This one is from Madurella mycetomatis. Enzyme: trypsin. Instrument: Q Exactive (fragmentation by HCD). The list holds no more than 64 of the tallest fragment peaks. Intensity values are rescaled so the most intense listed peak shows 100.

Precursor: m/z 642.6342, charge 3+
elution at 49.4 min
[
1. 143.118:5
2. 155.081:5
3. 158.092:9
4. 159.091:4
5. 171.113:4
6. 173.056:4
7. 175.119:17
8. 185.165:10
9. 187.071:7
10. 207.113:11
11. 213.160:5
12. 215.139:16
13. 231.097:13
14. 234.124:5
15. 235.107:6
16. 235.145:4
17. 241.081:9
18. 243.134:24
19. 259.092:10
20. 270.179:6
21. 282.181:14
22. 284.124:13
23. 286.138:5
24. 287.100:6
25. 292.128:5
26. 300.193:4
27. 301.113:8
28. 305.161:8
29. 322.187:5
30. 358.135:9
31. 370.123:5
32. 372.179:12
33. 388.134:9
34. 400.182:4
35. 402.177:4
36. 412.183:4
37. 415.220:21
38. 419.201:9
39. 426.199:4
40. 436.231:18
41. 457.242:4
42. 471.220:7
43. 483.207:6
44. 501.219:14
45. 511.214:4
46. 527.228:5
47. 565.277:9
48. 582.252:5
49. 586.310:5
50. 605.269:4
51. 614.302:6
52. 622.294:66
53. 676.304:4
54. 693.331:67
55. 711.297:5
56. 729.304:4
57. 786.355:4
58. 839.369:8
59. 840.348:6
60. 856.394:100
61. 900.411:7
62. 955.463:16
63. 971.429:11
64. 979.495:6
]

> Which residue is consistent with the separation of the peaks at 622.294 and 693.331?
The interval measures 71.037 and matches alanine (A), residue mass 71.037.

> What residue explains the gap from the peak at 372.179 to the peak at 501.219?
The gap equals 129.040 and corresponds to glutamate (E), which has a residue mass of 129.043.

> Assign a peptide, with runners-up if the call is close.
IEEELGDNAVYAGENFR (0.99)

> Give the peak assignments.
175.119 -> y1, 322.187 -> y2, 436.231 -> y3, 565.277 -> y4, 622.294 -> y5, 693.331 -> y6, 856.394 -> y7, 955.463 -> y8, 243.134 -> b2, 372.179 -> b3, 501.219 -> b4, 614.302 -> b5, 786.355 -> b7, 971.429 -> b9, 158.092 -> y1-NH3, 305.161 -> y2-NH3, 419.201 -> y3-NH3, 605.269 -> y5-NH3, 676.304 -> y6-NH3, 839.369 -> y7-NH3, 483.207 -> b4-H2O, 215.139 -> a2, 586.310 -> a5, 143.118 -> int LG-CO, 171.113 -> int LG, 173.056 -> int GD, 187.071 -> int GE, 207.113 -> int YA-CO, 231.097 -> int EE-CO, 235.107 -> int YA, 241.081 -> int EE-H2O, 259.092 -> int EE, 286.138 -> int LGD, 287.100 -> int GDN, 292.128 -> int YAG, 301.113 -> int DNA, 358.135 -> int GDNA, 370.123 -> int EEE-H2O, 388.134 -> int EEE, 400.182 -> int LGDN

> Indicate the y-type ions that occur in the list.
y1, y2, y3, y4, y5, y6, y7 and y8.